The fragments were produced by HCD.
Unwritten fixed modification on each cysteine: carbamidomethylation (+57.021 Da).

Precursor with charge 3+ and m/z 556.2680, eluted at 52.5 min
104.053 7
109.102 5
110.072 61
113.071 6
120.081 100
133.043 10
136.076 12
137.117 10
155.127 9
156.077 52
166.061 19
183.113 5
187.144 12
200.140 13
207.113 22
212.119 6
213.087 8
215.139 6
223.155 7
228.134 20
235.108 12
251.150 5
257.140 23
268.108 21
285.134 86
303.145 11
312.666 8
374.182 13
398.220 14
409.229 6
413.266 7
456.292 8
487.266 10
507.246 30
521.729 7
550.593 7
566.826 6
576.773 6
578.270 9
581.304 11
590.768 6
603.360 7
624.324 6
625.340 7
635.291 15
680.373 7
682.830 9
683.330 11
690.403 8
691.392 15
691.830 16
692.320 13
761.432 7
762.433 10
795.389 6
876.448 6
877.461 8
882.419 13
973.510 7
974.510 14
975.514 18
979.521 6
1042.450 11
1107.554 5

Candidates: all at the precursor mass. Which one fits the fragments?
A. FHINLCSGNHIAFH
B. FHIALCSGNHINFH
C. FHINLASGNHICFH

Best fit: A
Ion matches (b and y): 18 for A, 7 for B and 11 for C.

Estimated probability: 99%
Peak assignments: y1 156.08 | y2 303.15 | y3 374.18 | y4 487.27 | y5 624.32 | y5 2+ 312.67 | y7 795.39 | y8 882.42 | y9 1042.45 | y9 2+ 521.73 | y10 2+ 578.27 | y11 2+ 635.29 | y12 2+ 691.83 | y13 3+ 507.25 | b2 285.13 | b3 398.22 | b5 625.34 | b10 2+ 590.77 | b12 2+ 682.83 | a2 257.14 | p-NH3 3+ 550.59 | internal IN-CO 200.14 | internal HI-CO 223.16 | internal IN 228.13 | internal HI 251.15 | immonium H 110.07 | immonium F 120.08 | immonium C(cam) 133.04 | b12 2+ isotope 683.33